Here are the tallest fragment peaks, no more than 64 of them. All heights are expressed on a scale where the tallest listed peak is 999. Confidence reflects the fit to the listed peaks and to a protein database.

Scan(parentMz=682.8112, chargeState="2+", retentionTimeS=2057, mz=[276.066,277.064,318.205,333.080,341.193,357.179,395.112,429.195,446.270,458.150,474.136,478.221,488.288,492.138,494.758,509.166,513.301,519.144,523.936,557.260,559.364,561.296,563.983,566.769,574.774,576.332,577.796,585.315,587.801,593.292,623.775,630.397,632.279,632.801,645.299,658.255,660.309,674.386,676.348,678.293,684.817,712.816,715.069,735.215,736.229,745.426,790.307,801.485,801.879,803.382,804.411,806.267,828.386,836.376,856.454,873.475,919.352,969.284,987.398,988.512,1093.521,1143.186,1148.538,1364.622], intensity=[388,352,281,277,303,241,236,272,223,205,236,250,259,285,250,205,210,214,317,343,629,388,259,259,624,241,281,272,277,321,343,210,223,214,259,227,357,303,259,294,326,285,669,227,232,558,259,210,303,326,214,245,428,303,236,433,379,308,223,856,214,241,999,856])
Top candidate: TDC[Carbamidomethyl]DQDALWLK
Est. probability: 0.99
Mods: carbamidomethylation on C3
Elemental formula: C58H89N15O21S
Calculated monoisotopic mass: 1363.6078 Da
Precursor mass error: +0.0 ppm
Intensity explained: 37%
Residues the ladder does not order: W9-K11
Peak assignments:
y(3): 446.270
y(4): 559.364
y(5): 630.397
y(6): 745.426
y(7): 873.475
y(8): 988.512
y(8)^2: 494.758
y(9): 1148.538
y(9)^2: 574.774
y(10)^2: 632.279
b(4): 492.138
b(6): 735.215
b(7): 806.267
b(8): 919.352
y(7)-NH3: 856.454
y(10)-NH3^2: 623.775
b(4)-H2O: 474.136
p: 1364.622

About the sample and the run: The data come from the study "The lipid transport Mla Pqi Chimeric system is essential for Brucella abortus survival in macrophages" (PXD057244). Sample source (organism): Brucella abortus. Recorded for this sample: material: cell lysate; extract: Strep-tag affinity pull-down of MpcA (MagStrep XT beads). The digesting enzyme was trypsin. Spectra from timsTOF Pro.